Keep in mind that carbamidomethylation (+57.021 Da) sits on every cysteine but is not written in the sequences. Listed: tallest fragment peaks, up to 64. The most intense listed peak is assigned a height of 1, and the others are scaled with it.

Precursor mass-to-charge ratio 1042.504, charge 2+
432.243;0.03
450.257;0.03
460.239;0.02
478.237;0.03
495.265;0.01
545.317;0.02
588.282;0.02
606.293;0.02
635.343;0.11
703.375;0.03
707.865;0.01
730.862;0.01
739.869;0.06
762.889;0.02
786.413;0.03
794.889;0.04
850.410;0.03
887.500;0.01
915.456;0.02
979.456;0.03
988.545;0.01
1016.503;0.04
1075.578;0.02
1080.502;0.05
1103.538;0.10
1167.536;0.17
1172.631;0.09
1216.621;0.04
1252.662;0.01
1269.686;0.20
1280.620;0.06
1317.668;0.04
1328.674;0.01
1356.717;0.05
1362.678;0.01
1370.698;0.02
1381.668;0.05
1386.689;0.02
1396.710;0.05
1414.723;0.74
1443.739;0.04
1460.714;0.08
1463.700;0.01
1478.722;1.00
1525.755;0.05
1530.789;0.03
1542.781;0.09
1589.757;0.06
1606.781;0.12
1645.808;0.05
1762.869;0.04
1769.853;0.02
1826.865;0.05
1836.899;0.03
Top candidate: SAVGYQPTLSTEM[+15.9949]GTLQER
Probability: 0.99
Mods: oxidation on M13 | Elemental formula: C87H142N24O33S | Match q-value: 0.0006 | Protein match: ATP synthase subunit beta, chloroplastic (atpB, P19366) | Location: 294-312 | Organism: Arabidopsis thaliana | Measured neutral mass: 2082.993 Da | Termini: one end was not made by the enzyme | Stretches of unproven order: S1-V3, G14-R19
Annotated peaks: 478.24 = b5, 588.28 = b6-H2O, 606.29 = b6, 703.38 = y6, 707.87 = y13-CH4SO²⁺, 730.86 = y13-H2O²⁺, 739.87 = y13²⁺, 786.41 = y7-CH4SO, 794.89 = y14-H2O²⁺, 850.41 = y7, 915.46 = y8-CH4SO, 979.46 = y8, 1016.50 = y9-CH4SO, 1080.50 = y9, 1103.54 = y10-CH4SO, 1167.54 = y10, 1216.62 = y11-CH4SO, 1280.62 = y11, 1317.67 = y12-CH4SO, 1381.67 = y12, 1414.72 = y13-CH4SO, 1460.71 = y13-H2O, 1478.72 = y13, 1542.78 = y14-CH4SO, 1589.76 = y14-NH3, 1606.78 = y14, 1762.87 = y16-CH4SO, 1769.85 = y15, 1826.87 = y16

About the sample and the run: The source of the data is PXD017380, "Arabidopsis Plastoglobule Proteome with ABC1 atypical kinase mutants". Sample origin: Arabidopsis thaliana. For digestion, trypsin was used. The experiment used Q Exactive as its mass spectrometer.